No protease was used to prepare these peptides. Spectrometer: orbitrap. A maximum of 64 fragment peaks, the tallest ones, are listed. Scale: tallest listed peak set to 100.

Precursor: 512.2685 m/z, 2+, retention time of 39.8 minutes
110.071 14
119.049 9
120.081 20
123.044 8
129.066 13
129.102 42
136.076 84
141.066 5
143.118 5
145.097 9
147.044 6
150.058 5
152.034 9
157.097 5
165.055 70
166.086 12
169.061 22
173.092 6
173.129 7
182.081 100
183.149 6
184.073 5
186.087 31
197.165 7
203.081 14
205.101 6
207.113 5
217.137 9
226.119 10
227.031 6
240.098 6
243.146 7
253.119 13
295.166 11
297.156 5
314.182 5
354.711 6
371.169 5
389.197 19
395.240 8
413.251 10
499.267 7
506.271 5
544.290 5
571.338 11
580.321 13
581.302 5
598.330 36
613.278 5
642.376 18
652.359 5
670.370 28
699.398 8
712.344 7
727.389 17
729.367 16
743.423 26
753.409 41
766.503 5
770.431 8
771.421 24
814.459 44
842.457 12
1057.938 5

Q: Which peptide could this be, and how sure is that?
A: GQANKVMIY
Posterior probability: 99%
Also possible: none in contention

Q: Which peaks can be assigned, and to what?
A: 136.076 imm(Y); 169.061 b2-NH3; 182.081 y1; 186.087 b2; 240.098 b3-NH3; 295.166 y2; 314.182 ANK internal; 371.169 b4; 413.251 ANKV internal; 499.267 b5; 580.321 b6-H2O; 581.302 b6-NH3; 598.330 b6; 712.344 b7-NH3; 729.367 b7; 814.459 a8; 842.457 b8

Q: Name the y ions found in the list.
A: y1 and y2.